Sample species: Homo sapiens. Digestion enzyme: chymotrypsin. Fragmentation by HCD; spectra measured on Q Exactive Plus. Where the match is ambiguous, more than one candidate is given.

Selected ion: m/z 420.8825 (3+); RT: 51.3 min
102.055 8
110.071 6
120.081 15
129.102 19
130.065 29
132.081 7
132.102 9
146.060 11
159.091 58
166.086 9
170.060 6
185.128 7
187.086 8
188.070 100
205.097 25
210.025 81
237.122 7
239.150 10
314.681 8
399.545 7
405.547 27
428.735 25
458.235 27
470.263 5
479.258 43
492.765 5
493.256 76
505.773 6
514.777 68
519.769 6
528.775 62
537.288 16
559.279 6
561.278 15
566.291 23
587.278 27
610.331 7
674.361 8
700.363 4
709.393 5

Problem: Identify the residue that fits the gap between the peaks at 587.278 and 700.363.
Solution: The gap is 113.085, which matches leucine or isoleucine (L/I), residue mass 113.084.

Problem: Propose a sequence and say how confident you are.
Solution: VRSDELREAW
How sure: 0.99

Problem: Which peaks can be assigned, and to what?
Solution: 102.06 [E immonium], 120.08 [b2-NH3^2], 159.09 [W immonium], 187.09 [y1-H2O], 205.10 [y1], 239.15 [b2-NH3], 428.74 [b7^2], 458.24 [b4], 493.26 [b8^2], 519.77 [b9-H2O^2], 528.78 [b9^2], 559.28 [a5], 561.28 [y4], 587.28 [b5], 674.36 [y5], 700.36 [b6]

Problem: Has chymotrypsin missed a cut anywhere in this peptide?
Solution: missed=1; after L6.

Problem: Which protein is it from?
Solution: Glucose-6-phosphate 1-dehydrogenase (G6PD, P11413), residues 453 to 462.

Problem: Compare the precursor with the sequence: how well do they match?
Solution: Since the calculated m/z is 420.8826, the error works out to -0.1 ppm.